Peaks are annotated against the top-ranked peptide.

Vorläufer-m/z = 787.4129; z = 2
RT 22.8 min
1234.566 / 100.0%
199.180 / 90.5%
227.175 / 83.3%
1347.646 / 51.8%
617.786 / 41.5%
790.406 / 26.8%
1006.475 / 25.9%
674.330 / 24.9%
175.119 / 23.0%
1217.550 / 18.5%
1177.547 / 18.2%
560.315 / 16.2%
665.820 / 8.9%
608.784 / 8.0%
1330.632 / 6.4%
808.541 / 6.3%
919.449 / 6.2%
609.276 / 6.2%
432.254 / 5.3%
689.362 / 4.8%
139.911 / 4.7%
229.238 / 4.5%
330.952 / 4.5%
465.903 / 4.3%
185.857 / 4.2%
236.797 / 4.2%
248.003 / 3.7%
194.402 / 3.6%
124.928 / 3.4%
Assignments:
175.12  y(1)
199.18  a(2)
227.18  b(2)
432.25  y(3)
560.32  y(4)
608.78  y(11)-H2O 2+
609.28  y(11)-NH3 2+
617.79  y(11) 2+
665.82  y(12)-NH3 2+
674.33  y(12) 2+
689.36  y(5)
790.41  y(6)
919.45  y(7)
1006.48  y(8)
1177.55  y(10)
1217.55  y(11)-NH3
1234.57  y(11)
1330.63  y(12)-NH3
1347.65  y(12)
Ranked matches:
1. ILIGGNSETEQKER - secure
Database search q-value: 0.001
Neutral mass: 1572.811 Da

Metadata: Sample source (organism): Plasmodium falciparum 3D7. The study characterises PTP7 (PF3D7_0301700), an exported Plasmodium falciparum protein at the Maurer's clefts involved in trafficking the virulence protein EMP1 to the red blood cell surface. GFP-tagged PTP7 was immunoprecipitated from infected red blood cell lysates with GFP-Trap and co-purifying proteins were identified by LC-MS/MS. Conditions of this sample: material: infected red blood cells, mid-trophozoite stage; genotype: PTP7-GFP endogenous tag; treatment: GFP-Trap pull-down of PTP7-GFP; time: mid-trophozoite stage; medium: RPMI 1640 with human serum and AlbuMAX II, human red blood cells; extract: co-immunoprecipitation eluate (GFP-Trap). enzyme=trypsin. MS used: Q Exactive HF.